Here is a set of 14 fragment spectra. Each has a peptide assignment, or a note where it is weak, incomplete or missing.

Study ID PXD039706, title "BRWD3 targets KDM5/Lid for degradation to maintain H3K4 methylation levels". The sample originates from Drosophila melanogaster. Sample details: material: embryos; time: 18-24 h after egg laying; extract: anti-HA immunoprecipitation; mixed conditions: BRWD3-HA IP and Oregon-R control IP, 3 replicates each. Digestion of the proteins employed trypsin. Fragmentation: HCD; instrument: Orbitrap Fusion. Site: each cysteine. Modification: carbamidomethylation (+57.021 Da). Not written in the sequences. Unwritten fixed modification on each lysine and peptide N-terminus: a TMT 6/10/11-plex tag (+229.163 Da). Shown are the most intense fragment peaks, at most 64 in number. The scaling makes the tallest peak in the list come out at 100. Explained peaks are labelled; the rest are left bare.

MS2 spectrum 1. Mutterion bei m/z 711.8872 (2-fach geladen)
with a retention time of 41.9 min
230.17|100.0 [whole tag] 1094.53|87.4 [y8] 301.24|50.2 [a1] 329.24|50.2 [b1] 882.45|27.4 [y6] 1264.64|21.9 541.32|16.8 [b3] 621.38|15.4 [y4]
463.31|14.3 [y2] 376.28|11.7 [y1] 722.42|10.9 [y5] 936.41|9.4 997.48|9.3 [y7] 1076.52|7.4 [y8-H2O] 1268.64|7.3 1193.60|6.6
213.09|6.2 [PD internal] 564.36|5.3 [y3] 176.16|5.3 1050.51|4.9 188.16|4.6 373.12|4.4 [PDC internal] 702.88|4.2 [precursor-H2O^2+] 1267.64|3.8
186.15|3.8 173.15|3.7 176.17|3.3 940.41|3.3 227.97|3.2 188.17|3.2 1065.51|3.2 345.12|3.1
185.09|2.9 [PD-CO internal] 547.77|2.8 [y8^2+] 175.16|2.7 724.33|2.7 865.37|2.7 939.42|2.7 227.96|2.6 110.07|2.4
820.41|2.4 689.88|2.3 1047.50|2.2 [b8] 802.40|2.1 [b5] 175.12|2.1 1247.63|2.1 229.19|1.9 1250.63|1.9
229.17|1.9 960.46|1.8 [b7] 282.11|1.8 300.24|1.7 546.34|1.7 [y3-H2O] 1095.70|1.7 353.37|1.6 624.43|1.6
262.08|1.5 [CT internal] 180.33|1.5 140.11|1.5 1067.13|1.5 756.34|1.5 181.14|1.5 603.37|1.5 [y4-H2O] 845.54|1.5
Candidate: VPDCTGTSK (99%)

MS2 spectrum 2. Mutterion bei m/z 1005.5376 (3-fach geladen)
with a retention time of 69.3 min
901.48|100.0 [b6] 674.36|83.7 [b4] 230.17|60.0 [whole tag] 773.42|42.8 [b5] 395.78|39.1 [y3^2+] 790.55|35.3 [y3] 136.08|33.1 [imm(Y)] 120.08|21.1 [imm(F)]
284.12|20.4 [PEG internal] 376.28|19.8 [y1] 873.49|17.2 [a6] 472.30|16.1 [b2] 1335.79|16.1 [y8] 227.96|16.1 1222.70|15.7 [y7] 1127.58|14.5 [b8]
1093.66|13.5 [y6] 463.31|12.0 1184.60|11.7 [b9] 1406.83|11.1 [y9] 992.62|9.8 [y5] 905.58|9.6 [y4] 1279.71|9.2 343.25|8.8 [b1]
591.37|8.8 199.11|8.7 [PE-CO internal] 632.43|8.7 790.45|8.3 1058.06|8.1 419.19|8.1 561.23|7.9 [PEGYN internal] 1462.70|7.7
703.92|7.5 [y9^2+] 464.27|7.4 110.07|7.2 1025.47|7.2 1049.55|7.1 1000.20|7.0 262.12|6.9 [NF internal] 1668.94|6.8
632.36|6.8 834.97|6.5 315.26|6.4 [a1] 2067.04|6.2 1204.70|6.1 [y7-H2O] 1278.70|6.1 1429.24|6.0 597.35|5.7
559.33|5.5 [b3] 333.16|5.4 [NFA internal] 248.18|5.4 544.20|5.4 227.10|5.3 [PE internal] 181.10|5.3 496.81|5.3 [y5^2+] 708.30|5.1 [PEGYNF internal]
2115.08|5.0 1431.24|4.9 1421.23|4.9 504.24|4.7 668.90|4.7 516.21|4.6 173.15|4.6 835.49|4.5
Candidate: LESDVQPEGYNFALETSDGKK (99%)

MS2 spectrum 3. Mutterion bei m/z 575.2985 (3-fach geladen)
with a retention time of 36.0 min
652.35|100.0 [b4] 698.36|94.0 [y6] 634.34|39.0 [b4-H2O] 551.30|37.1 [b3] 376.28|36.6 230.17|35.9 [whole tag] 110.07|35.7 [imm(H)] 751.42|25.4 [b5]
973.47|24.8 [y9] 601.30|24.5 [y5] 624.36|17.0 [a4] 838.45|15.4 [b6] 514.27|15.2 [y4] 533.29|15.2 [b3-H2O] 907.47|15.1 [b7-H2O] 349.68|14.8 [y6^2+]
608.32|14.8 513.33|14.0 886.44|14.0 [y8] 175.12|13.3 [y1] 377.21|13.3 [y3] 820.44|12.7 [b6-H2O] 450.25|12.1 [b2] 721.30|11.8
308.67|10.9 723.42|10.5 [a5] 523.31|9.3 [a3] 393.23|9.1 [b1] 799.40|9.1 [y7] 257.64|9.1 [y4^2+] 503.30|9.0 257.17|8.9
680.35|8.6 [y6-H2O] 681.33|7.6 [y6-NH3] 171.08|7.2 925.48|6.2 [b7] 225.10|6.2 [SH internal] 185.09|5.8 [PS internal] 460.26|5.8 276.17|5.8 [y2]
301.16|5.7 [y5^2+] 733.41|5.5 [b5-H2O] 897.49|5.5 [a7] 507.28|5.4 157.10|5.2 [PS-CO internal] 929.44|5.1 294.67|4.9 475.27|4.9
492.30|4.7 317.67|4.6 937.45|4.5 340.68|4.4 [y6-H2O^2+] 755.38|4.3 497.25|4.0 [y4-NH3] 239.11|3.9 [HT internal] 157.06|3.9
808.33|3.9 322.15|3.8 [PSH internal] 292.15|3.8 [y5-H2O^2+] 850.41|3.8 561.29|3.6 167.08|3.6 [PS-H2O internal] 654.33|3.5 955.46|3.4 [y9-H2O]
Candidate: YGTTVSSTPSHTTR (99%)

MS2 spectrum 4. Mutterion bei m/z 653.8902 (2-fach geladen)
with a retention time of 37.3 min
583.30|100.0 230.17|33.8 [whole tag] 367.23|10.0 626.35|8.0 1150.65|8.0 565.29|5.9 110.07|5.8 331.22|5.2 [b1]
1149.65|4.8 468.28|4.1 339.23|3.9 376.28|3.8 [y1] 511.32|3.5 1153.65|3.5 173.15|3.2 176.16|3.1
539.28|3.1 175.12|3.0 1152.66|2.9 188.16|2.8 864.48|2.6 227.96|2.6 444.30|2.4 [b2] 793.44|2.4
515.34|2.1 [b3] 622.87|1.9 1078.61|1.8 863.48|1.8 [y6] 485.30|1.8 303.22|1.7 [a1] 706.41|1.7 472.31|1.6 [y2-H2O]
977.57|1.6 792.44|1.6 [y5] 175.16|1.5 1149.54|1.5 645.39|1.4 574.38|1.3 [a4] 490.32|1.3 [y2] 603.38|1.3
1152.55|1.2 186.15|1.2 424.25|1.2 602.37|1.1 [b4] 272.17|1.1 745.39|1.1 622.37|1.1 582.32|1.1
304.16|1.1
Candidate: TIASSQNK (90%)

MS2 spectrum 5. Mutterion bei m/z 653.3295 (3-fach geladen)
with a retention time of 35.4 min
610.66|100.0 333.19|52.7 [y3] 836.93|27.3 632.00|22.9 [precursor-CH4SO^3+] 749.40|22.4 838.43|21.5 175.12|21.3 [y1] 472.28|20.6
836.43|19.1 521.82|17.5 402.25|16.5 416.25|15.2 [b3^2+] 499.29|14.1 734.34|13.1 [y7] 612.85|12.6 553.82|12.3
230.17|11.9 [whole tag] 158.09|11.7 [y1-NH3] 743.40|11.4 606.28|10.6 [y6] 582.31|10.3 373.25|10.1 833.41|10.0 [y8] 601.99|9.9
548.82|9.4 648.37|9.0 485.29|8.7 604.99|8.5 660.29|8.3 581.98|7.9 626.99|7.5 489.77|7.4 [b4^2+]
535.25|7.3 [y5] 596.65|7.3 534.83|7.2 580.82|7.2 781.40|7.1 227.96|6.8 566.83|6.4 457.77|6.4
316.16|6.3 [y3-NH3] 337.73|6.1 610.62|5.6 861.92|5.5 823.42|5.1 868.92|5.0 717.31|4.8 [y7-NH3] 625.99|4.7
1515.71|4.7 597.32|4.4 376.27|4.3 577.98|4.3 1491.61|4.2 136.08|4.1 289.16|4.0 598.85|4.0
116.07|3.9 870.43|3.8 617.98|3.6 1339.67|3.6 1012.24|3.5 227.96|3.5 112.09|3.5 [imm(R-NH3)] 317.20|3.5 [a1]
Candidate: DKEM[Oxidation]M[Oxidation]VQASDTGR (99%)

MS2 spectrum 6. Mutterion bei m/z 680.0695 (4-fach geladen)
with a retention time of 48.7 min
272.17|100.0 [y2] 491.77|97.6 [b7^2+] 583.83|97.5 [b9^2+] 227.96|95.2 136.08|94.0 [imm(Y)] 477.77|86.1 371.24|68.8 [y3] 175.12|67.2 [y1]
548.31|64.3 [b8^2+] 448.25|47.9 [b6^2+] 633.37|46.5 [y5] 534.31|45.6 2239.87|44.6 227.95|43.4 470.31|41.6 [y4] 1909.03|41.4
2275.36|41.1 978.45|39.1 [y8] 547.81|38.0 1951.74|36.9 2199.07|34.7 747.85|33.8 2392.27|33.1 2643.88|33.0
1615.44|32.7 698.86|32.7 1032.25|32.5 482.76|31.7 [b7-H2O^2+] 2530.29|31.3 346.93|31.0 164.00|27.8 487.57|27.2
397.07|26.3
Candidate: RPPSNNSIANDNDDDDDYVVPR (90%)

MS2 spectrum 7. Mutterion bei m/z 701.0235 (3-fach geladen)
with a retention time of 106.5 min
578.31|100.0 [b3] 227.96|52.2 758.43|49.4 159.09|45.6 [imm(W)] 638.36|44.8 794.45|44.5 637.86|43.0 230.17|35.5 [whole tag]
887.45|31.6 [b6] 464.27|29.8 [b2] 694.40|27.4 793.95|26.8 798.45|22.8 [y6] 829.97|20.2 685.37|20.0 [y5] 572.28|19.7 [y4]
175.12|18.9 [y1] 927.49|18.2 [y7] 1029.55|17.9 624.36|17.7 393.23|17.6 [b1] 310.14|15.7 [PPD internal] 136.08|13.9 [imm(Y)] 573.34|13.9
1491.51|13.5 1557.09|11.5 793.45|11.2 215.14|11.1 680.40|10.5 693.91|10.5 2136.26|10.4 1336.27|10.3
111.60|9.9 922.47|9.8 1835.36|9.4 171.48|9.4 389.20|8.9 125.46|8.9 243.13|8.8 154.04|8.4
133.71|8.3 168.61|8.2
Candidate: YANPPDWTEILSYFR (99%)

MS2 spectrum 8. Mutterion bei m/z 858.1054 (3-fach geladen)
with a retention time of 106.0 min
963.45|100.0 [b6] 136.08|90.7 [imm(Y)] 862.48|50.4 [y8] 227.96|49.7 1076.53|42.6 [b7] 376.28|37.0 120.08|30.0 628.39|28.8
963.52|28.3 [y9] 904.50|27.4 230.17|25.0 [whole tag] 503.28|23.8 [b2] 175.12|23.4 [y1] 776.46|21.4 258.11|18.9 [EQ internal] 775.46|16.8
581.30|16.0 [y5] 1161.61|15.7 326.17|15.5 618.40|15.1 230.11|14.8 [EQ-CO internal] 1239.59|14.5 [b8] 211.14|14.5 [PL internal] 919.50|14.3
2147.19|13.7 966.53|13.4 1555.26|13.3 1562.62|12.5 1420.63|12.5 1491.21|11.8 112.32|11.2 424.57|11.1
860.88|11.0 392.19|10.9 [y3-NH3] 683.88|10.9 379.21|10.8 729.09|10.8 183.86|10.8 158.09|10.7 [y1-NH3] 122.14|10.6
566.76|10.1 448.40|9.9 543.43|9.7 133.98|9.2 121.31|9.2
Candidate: LCMVDDLYEQLTPLATAYAR (90%)

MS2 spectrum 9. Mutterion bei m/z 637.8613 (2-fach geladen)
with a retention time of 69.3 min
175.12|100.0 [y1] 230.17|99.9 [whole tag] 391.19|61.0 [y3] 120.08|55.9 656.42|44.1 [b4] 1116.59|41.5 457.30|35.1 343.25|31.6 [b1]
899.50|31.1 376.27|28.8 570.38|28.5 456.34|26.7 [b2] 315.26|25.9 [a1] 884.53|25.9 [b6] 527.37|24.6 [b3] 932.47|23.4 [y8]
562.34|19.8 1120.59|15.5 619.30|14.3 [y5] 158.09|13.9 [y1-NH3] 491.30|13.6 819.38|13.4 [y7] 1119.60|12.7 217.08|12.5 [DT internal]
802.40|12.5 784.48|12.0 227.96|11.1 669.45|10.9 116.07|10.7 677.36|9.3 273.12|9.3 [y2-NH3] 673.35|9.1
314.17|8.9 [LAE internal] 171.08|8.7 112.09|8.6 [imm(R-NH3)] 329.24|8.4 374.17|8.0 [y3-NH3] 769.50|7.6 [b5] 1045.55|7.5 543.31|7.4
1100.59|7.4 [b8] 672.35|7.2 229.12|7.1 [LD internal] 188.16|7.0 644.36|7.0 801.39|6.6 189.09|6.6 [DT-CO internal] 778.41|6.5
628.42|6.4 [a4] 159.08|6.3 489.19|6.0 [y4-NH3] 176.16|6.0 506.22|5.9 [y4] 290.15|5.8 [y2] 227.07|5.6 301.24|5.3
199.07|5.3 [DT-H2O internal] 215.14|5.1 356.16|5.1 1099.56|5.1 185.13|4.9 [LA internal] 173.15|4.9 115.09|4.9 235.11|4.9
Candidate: ILAELDTDR (99%)

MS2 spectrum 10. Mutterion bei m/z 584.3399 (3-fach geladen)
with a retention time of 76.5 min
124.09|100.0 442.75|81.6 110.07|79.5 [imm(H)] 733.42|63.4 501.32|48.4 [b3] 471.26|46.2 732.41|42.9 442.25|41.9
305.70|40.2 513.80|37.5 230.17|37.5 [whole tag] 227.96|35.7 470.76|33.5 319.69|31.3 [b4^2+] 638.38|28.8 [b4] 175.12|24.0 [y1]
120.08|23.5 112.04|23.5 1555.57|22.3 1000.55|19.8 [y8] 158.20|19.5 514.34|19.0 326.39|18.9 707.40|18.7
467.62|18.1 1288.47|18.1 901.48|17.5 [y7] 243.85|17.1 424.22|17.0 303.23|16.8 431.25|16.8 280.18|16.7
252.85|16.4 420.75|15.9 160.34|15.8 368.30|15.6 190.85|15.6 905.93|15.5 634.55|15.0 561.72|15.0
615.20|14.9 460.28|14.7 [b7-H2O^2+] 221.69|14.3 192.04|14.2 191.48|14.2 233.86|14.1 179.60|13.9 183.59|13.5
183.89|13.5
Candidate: LASHLVSLYYVTR (90%)

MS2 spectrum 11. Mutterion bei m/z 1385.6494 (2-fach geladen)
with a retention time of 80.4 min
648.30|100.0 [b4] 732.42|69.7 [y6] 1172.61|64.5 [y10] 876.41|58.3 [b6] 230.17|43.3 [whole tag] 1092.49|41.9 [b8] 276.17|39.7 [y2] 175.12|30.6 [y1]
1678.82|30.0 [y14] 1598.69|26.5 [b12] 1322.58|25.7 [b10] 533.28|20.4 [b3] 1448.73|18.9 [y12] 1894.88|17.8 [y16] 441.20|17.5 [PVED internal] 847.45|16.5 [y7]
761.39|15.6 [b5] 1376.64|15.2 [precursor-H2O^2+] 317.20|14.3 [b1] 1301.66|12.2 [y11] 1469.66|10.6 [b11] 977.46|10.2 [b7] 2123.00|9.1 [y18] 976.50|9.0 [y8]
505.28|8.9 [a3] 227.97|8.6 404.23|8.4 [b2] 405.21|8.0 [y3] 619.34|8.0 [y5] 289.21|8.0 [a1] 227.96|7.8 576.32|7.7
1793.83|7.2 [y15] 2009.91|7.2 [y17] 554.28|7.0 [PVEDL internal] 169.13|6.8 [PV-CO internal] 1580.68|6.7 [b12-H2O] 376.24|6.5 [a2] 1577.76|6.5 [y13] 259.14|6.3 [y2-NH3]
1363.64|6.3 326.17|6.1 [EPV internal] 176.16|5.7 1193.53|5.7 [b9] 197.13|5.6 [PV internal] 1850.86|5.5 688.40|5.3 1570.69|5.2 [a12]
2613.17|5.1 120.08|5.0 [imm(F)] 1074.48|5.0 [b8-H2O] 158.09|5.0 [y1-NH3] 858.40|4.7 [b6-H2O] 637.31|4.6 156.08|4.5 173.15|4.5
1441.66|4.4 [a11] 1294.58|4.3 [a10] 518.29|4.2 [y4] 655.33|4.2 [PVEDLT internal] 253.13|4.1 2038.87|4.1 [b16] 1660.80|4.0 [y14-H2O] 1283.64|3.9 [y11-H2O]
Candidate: SSEDLDTDTEFEPVEDLTLETR (99%)

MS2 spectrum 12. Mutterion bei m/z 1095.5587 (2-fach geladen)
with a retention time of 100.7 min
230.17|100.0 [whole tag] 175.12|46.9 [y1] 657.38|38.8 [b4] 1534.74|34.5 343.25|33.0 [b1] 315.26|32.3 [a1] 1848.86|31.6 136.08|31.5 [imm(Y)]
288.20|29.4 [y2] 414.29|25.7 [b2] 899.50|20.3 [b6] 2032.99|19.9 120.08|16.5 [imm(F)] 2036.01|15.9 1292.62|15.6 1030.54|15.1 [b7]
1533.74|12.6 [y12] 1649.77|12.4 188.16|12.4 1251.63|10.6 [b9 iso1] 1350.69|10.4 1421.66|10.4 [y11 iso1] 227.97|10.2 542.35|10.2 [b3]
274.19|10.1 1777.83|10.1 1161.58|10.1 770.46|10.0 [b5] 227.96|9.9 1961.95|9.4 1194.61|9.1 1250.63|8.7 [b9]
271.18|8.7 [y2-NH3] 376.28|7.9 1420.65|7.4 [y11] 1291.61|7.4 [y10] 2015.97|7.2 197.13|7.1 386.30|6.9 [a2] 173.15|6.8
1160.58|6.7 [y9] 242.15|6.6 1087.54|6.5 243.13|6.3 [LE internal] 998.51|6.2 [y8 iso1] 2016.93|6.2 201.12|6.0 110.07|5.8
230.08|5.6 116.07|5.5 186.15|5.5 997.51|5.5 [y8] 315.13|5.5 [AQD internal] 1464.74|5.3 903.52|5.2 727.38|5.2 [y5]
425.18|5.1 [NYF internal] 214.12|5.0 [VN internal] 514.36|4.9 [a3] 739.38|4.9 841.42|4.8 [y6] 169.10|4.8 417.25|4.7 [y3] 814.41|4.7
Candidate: IAQDLEMYGVNYFEIR (99%)

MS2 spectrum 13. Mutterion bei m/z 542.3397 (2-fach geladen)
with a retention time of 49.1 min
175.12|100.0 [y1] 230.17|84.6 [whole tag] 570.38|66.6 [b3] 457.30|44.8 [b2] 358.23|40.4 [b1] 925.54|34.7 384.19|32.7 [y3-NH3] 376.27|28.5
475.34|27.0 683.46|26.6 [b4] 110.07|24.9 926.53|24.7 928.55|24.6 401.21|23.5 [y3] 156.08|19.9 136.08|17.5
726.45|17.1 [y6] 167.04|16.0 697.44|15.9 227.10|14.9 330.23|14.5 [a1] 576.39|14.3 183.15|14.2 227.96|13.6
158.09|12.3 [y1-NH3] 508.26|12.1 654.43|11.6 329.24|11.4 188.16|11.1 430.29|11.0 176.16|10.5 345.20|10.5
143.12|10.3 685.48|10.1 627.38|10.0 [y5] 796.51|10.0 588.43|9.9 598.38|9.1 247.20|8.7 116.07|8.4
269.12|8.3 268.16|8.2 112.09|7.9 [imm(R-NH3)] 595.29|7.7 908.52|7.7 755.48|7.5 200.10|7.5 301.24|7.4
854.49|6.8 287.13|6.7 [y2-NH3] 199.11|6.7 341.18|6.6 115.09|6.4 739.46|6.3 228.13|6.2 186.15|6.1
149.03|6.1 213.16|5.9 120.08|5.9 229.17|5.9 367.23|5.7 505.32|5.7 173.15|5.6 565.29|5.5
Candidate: QVLLPER (60%); alternatively QVLIPER (35%)
These differ only by I and L, which have the same mass.

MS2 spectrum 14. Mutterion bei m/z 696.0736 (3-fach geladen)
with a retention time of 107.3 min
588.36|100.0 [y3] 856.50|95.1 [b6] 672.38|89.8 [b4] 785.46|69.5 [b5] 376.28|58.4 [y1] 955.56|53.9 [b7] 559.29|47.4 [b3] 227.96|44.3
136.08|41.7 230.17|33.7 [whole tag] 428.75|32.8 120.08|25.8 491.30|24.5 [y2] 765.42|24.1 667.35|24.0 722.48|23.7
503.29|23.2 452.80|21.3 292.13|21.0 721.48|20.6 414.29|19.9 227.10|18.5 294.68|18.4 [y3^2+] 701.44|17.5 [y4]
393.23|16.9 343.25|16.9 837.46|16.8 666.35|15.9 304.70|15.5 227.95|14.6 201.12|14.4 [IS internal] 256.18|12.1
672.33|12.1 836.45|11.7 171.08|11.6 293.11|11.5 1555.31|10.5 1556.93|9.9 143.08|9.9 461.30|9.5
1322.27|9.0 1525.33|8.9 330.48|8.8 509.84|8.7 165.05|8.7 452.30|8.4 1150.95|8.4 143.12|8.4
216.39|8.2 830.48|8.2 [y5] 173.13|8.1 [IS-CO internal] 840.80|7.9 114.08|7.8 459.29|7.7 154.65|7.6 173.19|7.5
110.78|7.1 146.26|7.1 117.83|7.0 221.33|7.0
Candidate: VDDIIAVISTELPDK (99%)